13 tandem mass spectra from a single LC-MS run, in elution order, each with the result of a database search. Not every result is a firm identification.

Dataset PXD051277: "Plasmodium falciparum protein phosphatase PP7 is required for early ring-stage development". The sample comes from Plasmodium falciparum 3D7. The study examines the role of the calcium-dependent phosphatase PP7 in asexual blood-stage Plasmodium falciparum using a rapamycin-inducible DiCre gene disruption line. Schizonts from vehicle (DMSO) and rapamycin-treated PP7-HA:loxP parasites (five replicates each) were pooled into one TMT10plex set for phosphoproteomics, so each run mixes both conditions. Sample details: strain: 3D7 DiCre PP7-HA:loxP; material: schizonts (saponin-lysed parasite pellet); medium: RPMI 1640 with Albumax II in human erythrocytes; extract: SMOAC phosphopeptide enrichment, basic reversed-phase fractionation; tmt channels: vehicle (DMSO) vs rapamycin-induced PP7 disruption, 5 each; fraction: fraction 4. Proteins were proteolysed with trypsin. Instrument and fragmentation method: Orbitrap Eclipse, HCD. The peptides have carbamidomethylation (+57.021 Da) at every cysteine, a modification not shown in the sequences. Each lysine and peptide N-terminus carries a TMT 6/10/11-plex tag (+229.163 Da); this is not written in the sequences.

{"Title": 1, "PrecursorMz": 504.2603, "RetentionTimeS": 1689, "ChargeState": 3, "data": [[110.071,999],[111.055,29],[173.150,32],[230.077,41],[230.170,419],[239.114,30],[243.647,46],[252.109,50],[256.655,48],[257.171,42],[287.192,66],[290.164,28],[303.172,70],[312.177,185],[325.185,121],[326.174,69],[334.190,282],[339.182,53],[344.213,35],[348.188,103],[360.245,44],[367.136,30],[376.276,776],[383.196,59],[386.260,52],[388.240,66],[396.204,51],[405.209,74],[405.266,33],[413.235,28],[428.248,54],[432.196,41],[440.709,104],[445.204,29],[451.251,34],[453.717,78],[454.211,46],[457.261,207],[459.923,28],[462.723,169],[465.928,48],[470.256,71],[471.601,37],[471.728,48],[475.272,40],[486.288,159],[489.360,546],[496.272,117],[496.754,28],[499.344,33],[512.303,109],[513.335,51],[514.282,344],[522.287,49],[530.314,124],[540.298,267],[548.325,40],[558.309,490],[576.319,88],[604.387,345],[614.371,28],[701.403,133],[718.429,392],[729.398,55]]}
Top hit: GTST[+79.9663]HNDIK
Reliability: favoured
Alternatives: GTS[+79.9663]THNDIK, outside chance
Source protein: Uncharacterized protein (PF3D7_1036900, A0A143ZYL5)
Taxon: Plasmodium falciparum
Labelled peaks for the leading candidate: 110.071: immonium H | 376.276: y1 | 489.360: y2 | 558.309: b4-H3PO4 | 230.170: tag ion | 718.429: y4 | 604.387: y3 | 457.261: b3-H2O | 462.723: b7-H3PO4^2+ | 701.403: y4-NH3 | 348.188: b5-H3PO4^2+ | 405.209: b6-H3PO4^2+ | 287.192: b1 | 388.240: b2 | 428.248: y5^2+ | 252.109: int(HN) | 360.245: a2 | 230.077: int(ND) | 475.272: b3 | 471.601: precursor-H3PO4^3+ | 367.136: int(HND)

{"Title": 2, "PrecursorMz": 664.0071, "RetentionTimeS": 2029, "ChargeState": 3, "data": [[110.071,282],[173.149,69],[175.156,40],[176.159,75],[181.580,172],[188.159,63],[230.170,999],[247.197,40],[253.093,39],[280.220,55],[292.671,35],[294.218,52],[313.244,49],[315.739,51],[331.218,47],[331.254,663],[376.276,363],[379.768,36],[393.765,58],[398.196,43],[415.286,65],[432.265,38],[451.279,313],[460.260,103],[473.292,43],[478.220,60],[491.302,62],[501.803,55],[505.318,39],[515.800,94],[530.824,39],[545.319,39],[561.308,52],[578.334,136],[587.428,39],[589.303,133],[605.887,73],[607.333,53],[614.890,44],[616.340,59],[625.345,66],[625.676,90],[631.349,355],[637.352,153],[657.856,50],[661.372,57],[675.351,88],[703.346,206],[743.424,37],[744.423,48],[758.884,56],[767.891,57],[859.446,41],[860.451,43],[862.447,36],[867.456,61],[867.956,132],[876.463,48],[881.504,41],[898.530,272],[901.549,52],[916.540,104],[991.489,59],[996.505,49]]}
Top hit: KAQDESNT[+79.9663]SDK
Reliability: uncertain
Alternatives: KAQDES[+79.9663]NTSDK, uncertain
Source protein: CCAAT-box DNA binding protein subunit B (PF3D7_0618000, C6KT20)
Taxon: Plasmodium falciparum
Labelled peaks for the leading candidate: 230.170: tag ion | 376.276: y1 | 631.349: precursor-H3PO4^3+ | 451.279: b4^2+ | 578.334: y3 | 515.800: b5^2+ | 491.302: y2 | 616.340: b7^2+ | 991.489: y7-H3PO4 | 393.765: b3^2+ | 661.372: y4-H3PO4 | 758.884: b10-H3PO4^2+ | 607.333: b7-H2O^2+ | 901.549: b4 | 561.308: y3-NH3 | 294.218: b1^2+ | 657.856: b8-H3PO4^2+ | 473.292: y2-H2O | 587.428: b1 | 862.447: y6-H3PO4

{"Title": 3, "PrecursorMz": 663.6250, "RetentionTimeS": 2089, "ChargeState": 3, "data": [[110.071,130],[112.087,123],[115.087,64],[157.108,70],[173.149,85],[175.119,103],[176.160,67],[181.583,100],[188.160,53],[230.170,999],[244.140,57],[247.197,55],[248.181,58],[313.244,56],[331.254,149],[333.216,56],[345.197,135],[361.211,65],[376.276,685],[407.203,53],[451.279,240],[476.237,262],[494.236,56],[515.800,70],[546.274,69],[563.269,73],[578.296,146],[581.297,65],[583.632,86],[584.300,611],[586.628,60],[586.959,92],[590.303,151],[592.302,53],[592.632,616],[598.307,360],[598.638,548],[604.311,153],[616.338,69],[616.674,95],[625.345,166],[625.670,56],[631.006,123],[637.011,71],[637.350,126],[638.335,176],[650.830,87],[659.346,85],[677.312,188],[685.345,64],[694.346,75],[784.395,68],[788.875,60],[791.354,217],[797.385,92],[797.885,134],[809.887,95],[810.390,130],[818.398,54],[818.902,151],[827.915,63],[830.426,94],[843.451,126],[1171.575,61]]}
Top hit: MDSNNITRRS[+79.9663]YS[+79.9663]R
Reliability: uncertain
Alternatives: MDSNNIT[+79.9663]RRSYS[+79.9663]R, outside chance; MDSNNITRRSY[+79.9663]S[+79.9663]R, outside chance
Source protein: Major facilitator superfamily domain-containing protein, putative (PF3D7_1428200, Q8ILI3)
Taxon: Plasmodium falciparum
Labelled peaks for the leading candidate: 230.170: tag ion | 476.237: b2 | 791.354: b5 | 677.312: b4 | 112.087: immonium R-NH3 | 175.119: y1 | 650.830: b9-NH3^2+ | 659.346: b9^2+ | 563.269: b3 | 157.108: y1-H2O | 581.297: b8^2+ | 361.211: b1 | 244.140: y2-H3PO4 | 333.216: a1 | 407.203: y3-H3PO4

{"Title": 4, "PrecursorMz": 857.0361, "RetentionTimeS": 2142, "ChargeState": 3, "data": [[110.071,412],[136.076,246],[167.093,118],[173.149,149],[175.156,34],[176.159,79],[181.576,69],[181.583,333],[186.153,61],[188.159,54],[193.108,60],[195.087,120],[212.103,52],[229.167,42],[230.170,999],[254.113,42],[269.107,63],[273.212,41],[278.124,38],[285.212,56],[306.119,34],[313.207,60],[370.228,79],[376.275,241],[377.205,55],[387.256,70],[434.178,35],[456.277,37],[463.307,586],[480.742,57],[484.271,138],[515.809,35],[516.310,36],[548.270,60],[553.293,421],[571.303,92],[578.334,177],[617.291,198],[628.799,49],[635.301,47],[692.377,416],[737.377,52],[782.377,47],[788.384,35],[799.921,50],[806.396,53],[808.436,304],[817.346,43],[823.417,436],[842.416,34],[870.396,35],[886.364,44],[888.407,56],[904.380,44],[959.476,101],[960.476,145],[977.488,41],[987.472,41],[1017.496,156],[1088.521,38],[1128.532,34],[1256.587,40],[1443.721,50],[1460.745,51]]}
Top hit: M[+15.9949]GNSPS[+79.9663]SYM[+15.9949]QQGHMNDSK
Reliability: uncertain
Alternatives: M[+15.9949]GNSPSS[+79.9663]YM[+15.9949]QQGHMNDSK, uncertain; M[+15.9949]GNS[+79.9663]PSSYM[+15.9949]QQGHMNDSK, outside chance
Source protein: Dynamin-like protein (PF3D7_1145400, Q8IHR4)
Taxon: Plasmodium falciparum
Labelled peaks for the leading candidate: 230.170: tag ion | 463.307: y2 | 823.417: y5 | 692.377: y4 | 110.071: immonium H | 136.076: immonium Y | 376.275: y1 | 617.291: b4-H2O | 578.334: y3 | 1017.496: y7 | 960.476: y6 | 484.271: b3-CH4SO | 195.087: int(GH) | 167.093: int(GH-CO) | 571.303: b4-CH4SO | 370.228: b2-CH4SO | 269.107: int(HM) | 548.270: b3 | 480.742: y6^2+ | 888.407: b7-H3PO4 | 377.205: b1 | 806.396: y5-NH3 | 628.799: y9-NH3^2+ | 635.301: b4 | 1256.587: y9-NH3 | 1128.532: y8-NH3

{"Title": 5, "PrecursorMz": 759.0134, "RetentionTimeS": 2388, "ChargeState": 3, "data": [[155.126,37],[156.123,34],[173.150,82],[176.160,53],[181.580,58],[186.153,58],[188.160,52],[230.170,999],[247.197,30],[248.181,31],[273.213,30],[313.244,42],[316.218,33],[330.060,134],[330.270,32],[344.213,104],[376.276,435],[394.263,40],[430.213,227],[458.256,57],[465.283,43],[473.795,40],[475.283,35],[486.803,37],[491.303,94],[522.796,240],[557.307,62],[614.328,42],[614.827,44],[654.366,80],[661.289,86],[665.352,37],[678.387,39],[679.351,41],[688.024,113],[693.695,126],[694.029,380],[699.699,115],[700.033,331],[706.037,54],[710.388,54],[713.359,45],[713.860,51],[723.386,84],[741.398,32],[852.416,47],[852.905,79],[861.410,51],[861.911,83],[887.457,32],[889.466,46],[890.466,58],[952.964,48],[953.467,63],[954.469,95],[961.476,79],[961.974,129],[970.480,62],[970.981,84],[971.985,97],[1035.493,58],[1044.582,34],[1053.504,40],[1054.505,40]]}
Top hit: NNKNDS[+79.9663]NES[+79.9663]YDK
Reliability: secure
Modified residues: phosphorylation on S6 and phosphorylation on S9
Source protein: Serine/threonine protein kinase, putative (PF3D7_1148000, Q8IHP1)
Taxon: Plasmodium falciparum
Order not shown by the fragments: K3-N4, S6-S9
Labelled peaks: 230.170: tag ion | 376.276: y1 | 522.796: b5^2+ | 344.213: b1 | 491.303: y2 | 723.386: y4-H3PO4 | 654.366: y3 | 557.307: b6-H3PO4^2+ | 458.256: b2 | 614.827: b7-H3PO4^2+ M+1 | 465.283: b4^2+ | 614.328: b7-H3PO4^2+ | 1044.582: b5 | 316.218: a1

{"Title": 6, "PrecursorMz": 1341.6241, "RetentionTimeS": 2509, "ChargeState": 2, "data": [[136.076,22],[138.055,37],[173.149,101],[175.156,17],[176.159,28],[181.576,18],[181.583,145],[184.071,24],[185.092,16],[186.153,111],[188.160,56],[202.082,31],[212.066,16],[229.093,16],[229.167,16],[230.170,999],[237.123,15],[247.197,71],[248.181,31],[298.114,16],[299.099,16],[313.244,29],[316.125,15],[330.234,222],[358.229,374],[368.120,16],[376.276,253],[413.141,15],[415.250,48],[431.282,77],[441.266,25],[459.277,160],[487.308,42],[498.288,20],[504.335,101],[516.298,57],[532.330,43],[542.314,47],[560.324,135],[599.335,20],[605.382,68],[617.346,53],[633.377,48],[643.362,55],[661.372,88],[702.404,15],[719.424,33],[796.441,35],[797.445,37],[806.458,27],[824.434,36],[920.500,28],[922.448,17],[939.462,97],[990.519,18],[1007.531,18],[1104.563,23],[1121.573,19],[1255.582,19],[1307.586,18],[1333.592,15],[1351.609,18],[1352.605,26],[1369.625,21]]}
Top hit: QTTTYDS[+79.9663]NNNINSNSNTQK
Reliability: secure
Modified residues: phosphorylation on S7
Source protein: Asparagine-rich protein (PF3D7_1455700, Q8IKS1)
Taxon: Plasmodium falciparum
Order not shown by the fragments: S7-I11
Labelled peaks: 230.170: tag ion | 358.229: b1 | 376.276: y1 | 330.234: a1 | 459.277: b2 | 560.324: b3 | 504.335: y2 | 939.462: b6 | 661.372: b4 | 431.282: a2 | 605.382: y3 | 643.362: b4-H2O | 633.377: a4 | 542.314: b3-H2O | 532.330: a3 | 487.308: y2-NH3 | 824.434: b5 | 796.441: a5 | 719.424: y4 | 202.082: int(NS) | 920.500: y6 | 806.458: y5 | 441.266: b2-H2O | 184.071: int(NS-H2O) | 136.076: immonium Y | 1121.573: y8 | 1007.531: y7 | 229.093: int(NN) | 298.114: int(NSN-H2O) | 702.404: y4-NH3 | 316.125: int(NSN)

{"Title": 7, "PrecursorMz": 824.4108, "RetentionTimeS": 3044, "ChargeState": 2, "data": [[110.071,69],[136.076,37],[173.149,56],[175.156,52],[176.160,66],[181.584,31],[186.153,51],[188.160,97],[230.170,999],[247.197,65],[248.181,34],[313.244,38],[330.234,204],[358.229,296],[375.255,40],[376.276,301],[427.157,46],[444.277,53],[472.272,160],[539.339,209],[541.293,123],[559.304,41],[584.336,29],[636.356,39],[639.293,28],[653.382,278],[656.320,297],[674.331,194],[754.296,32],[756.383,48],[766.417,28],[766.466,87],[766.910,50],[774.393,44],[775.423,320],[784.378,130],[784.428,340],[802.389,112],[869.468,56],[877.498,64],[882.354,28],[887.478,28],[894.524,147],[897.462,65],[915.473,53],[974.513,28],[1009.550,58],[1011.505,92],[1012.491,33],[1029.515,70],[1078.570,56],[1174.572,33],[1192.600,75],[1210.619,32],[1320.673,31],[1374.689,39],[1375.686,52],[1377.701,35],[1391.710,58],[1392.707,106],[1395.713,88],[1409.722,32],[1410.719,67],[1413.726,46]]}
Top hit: QNS[+79.9663]DQINYK
Reliability: secure
Modified residues: phosphorylation on S3
Source protein: WD repeat-containing protein (PF3D7_0606600, C6KSR4)
Taxon: Plasmodium falciparum
Order not shown by the fragments: none
Labelled peaks: 230.170: tag ion | 775.423: precursor-H3PO4^2+ | 376.276: y1 | 656.320: b4-H3PO4 | 358.229: b1 | 653.382: y3 | 539.339: y2 | 330.234: a1 | 472.272: b2 | 894.524: y5 | 784.378: b5-H3PO4 | 541.293: b3-H3PO4 | 1011.505: b7-H3PO4 | 766.466: y4 | 897.462: b6-H3PO4 | 877.498: y5-NH3 | 1009.550: y6 | 1078.570: y7-H3PO4 | 444.277: a2 | 636.356: y3-NH3 | 136.076: immonium Y | 1174.572: b8-H3PO4 | 754.296: b4 | 882.354: b5

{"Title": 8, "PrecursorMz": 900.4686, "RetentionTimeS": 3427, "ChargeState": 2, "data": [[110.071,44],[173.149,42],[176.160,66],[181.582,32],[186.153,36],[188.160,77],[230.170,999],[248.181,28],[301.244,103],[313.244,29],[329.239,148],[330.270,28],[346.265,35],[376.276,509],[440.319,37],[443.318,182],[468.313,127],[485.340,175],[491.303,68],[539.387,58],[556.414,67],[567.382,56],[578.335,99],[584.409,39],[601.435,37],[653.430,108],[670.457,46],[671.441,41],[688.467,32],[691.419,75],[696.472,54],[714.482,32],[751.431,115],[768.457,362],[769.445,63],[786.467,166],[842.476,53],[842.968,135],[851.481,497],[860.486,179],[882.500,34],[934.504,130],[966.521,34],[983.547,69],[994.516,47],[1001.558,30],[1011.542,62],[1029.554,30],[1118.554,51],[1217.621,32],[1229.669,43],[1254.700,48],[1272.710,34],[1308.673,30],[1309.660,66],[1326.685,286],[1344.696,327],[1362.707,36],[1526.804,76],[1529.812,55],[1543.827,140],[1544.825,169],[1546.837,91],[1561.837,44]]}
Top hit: VRVS[+79.9663]DNELSDK
Reliability: secure
Modified residues: phosphorylation on S4
Source protein: Eukaryotic translation initiation factor 3 subunit B (PF3D7_0517700, Q8I3T1)
Taxon: Plasmodium falciparum
Order not shown by the fragments: S4-D5, N6-E7
Labelled peaks: 230.170: tag ion | 376.276: y1 | 851.481: precursor-H3PO4^2+ | 768.457: b5-H3PO4 | 1326.685: b10-H3PO4 | 485.340: b2 | 329.239: b1 | 934.504: y6 | 468.313: b2-NH3 | 653.430: b4-H3PO4 | 301.244: a1 | 578.335: y3 | 691.419: y4 | 491.303: y2 | 556.414: a3 | 1011.542: b7-H3PO4 | 567.382: b3-NH3 | 1118.554: y8-H3PO4 | 584.409: b3 | 882.500: b6-H3PO4 | 1217.621: y9-H3PO4

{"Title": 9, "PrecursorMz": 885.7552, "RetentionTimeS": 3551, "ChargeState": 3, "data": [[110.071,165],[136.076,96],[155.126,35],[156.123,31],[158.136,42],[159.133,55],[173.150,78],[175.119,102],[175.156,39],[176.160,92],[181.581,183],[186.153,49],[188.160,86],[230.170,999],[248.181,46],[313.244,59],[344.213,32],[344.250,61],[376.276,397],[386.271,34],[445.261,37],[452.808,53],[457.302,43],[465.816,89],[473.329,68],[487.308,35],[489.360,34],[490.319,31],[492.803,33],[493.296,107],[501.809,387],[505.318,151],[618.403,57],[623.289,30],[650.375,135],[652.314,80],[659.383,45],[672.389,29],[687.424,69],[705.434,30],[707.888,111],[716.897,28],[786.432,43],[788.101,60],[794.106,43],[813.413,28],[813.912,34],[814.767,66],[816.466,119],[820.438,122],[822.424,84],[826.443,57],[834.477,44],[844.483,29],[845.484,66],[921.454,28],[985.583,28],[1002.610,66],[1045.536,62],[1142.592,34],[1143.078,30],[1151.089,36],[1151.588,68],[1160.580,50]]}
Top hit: RKGSDIS[+79.9663]DDNDES[+79.9663]IEK
Reliability: secure
Modified residues: phosphorylation on S7 and phosphorylation on S13
Source protein: Mediator of RNA polymerase II transcription subunit 10, putative (PF3D7_0707600, Q8IC13)
Taxon: Plasmodium falciparum
Order not shown by the fragments: K2-D5, I6-S13
Labelled peaks: 230.170: tag ion | 376.276: y1 | 501.809: b5^2+ | 505.318: y2 | 650.375: b8-H3PO4^2+ | 816.466: y5-H3PO4 | 707.888: b9-H3PO4^2+ | 493.296: b5-NH3^2+ | 822.424: b11-H3PO4^2+ | 687.424: y4-H3PO4 | 1002.610: b5 | 1045.536: y7-H3PO4 | 618.403: y3 | 487.308: y2-H2O | 386.271: b1 | 492.803: b5-H2O^2+ | 344.213: y4-H3PO4^2+ | 985.583: b5-NH3

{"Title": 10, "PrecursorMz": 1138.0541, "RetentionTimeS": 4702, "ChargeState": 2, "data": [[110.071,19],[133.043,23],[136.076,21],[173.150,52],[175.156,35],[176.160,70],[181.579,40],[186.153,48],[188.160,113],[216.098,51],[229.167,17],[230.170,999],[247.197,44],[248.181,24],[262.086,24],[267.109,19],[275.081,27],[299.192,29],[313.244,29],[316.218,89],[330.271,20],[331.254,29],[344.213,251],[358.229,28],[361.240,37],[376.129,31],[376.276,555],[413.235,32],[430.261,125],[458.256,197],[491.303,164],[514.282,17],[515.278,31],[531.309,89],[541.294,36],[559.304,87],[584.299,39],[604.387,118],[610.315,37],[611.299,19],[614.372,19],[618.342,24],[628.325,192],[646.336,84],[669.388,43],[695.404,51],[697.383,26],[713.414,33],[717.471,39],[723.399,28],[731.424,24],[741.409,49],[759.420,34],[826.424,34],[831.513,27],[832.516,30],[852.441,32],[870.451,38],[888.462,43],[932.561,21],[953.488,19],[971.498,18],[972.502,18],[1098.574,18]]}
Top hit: NNTSIET[+79.9663]CNTNIIDK
Reliability: secure
Modified residues: phosphorylation on T7
Source protein: histone deacetylase (PF3D7_1472200, A0A144A4T0)
Taxon: Plasmodium falciparum
Order not shown by the fragments: T7-N9
Labelled peaks: 230.170: tag ion | 376.276: y1 | 344.213: b1 | 458.256: b2 | 628.325: b4-H2O | 491.303: y2 | 430.261: a2 | 604.387: y3 | 531.309: a3 | 316.218: a1 | 559.304: b3 | 646.336: b4 | 216.098: int(NT) | 741.409: b5-H2O | 888.462: b6 | 717.471: y4 | 870.451: b6-H2O | 541.294: b3-H2O | 759.420: b5 | 376.129: int(CNT) | 832.516: y5 M+1 | 831.513: y5 | 275.081: int(CN) | 731.424: a5 | 618.342: a4 | 133.043: immonium C(cam) | 932.561: y6 | 972.502: b7-H3PO4 M+1 | 971.498: b7-H3PO4

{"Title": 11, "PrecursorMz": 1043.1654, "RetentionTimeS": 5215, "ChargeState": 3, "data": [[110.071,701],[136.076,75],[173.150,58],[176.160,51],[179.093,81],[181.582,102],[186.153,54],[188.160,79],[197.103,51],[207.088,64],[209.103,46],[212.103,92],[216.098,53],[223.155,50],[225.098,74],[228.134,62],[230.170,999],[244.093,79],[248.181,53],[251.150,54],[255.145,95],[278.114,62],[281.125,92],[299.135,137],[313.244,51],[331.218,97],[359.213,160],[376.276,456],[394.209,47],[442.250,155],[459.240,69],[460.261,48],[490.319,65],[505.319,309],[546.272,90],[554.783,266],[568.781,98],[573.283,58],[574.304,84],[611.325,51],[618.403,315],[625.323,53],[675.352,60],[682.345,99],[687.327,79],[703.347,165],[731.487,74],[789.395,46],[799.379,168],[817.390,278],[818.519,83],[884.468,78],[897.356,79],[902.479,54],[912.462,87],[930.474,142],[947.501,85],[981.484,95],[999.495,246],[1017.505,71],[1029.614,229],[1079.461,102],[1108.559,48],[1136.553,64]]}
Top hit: ETNENIS[+79.9663]HLNYNEACPNSIIEK
Reliability: secure
Modified residues: phosphorylation on S7
Source protein: Uncharacterized protein (PF3D7_1227700, Q8I5E1)
Taxon: Plasmodium falciparum
Order not shown by the fragments: S7-C15, P16-N17
Labelled peaks: 230.170: tag ion | 110.071: immonium H | 376.276: y1 | 618.403: y3 | 505.319: y2 | 817.390: b5 | 999.495: b7-H3PO4 | 1029.614: y7 | 799.379: b5-H2O | 703.347: b4 | 359.213: b1 | 442.250: b2-H2O | 930.474: b6 | 299.135: int(PNS) | 1079.461: b7-H2O | 682.345: b10-H3PO4^2+ | 568.781: b8-H3PO4^2+ | 331.218: a1 | 212.103: int(PN) | 281.125: int(PNS-H2O) | 912.462: b6-H2O | 574.304: b3 | 818.519: y5 | 244.093: int(NE) | 136.076: immonium Y | 731.487: y4 | 1136.553: b8-H3PO4 | 278.114: int(NY) | 228.134: int(NI) | 675.352: a4 | 902.479: a6 | 251.150: int(HL) | 625.323: b9-H3PO4^2+ | 216.098: int(TN) | 223.155: int(HL-CO) | 460.261: b2 | 789.395: a5

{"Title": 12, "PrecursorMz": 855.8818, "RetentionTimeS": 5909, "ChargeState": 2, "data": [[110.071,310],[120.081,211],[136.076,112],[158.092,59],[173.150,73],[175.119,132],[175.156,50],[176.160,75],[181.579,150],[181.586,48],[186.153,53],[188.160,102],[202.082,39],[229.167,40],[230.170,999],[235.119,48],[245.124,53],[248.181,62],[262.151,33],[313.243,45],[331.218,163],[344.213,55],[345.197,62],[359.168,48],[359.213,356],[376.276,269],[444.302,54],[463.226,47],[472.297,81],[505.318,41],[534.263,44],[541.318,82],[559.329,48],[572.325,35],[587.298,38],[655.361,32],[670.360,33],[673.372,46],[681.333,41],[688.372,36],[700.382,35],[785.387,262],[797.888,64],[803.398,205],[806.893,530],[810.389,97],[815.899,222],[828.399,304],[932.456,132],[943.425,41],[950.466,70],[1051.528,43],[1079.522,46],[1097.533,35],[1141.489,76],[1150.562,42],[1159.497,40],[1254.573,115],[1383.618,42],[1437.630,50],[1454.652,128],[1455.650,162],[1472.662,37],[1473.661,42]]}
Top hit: EIS[+79.9663]EDFFASNSR
Reliability: secure
Modified residues: phosphorylation on S3
Source protein: Histone deacetylase complex subunit SAP18, putative (PF3D7_0711400, Q8IBX6)
Taxon: Plasmodium falciparum
Order not shown by the fragments: S3-E4, S9-N10
Labelled peaks: 230.170: tag ion | 806.893: precursor-H3PO4^2+ | 359.213: b1 | 828.399: y7 | 785.387: b5-H3PO4 | 120.081: immonium F | 331.218: a1 | 175.119: y1 | 932.456: b6-H3PO4 | 1254.573: y11-H3PO4 | 810.389: y7-H2O | 541.318: b3-H3PO4 | 472.297: b2 | 1141.489: y10-H3PO4 | 158.092: y1-NH3 | 444.302: a2 | 245.124: y2-NH3 | 359.168: y3-NH3 | 463.226: y4 | 1079.522: b7-H3PO4 | 534.263: y5 | 1150.562: b8-H3PO4 | 681.333: y6 | 943.425: y8 | 1159.497: b7-H2O | 202.082: int(SN) | 262.151: y2 | 670.360: b4-H3PO4

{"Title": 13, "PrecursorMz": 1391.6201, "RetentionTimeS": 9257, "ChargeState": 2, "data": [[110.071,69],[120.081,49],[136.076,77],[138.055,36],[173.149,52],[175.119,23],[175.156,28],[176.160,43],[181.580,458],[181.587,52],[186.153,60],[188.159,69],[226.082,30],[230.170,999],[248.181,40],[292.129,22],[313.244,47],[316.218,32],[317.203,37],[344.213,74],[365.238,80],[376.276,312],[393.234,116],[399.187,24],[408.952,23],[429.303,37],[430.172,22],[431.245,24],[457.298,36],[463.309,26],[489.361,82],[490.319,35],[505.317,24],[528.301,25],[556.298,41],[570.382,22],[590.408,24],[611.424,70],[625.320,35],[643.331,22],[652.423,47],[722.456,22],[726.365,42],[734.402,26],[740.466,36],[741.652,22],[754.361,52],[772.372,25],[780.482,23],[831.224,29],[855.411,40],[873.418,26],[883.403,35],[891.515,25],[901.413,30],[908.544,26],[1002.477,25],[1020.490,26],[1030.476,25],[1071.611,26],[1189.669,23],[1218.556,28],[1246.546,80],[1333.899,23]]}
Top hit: YYSEEFS[+79.9663]EIS[+79.9663]SYQQYLK
Reliability: uncertain
Alternatives: YYSEEFS[+79.9663]EISS[+79.9663]YQQYLK, uncertain; YYSEEFSEIS[+79.9663]S[+79.9663]YQQYLK, outside chance
Source protein: Major facilitator superfamily domain-containing protein, putative (PF3D7_1440800, Q8IL62)
Taxon: Plasmodium falciparum
Labelled peaks for the leading candidate: 230.170: tag ion | 376.276: y1 | 393.234: b1 | 489.361: y2 | 365.238: a1 | 1246.546: b8-H3PO4 | 136.076: immonium Y | 754.361: b4-H2O | 120.081: immonium F | 652.423: y3 | 556.298: b2 | 883.403: b5-H2O | 625.320: b3-H2O | 901.413: b5 | 1071.611: y6 | 873.418: a5 | 908.544: y5 | 772.372: b4 | 891.515: y5-NH3 | 528.301: a2 | 1030.476: b6-H2O | 780.482: y4 | 643.331: b3